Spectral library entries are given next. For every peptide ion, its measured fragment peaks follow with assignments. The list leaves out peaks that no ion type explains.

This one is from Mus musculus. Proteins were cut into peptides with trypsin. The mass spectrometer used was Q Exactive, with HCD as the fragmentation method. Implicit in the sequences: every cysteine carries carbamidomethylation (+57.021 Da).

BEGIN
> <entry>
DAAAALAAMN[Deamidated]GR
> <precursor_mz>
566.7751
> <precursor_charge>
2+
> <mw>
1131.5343
Product m/z	Relative intensity %	Ion
86.097	80	Imm-L/I
104.053	8	Imm-M
112.087	6	Imm-R-NH3
115.086	9	int(AA-CO)
143.081	12	int(AA)
158.092	7	y1-NH3
159.076	27	a2
175.118	29	y1
187.071	65	b2
214.118	13	int(AAA)
232.140	100	y2
256.165	6	int(AAL)
258.108	63	b3
327.202	8	int(AAAL)
329.144	28	b4
347.166	22	y3
382.172	6	b5-H2O
400.183	19	b5
478.207	13	y4
549.244	30	y5
620.280	45	y6
733.366	21	y7
804.401	27	y8
875.440	16	y9
END
Match confidence: very strong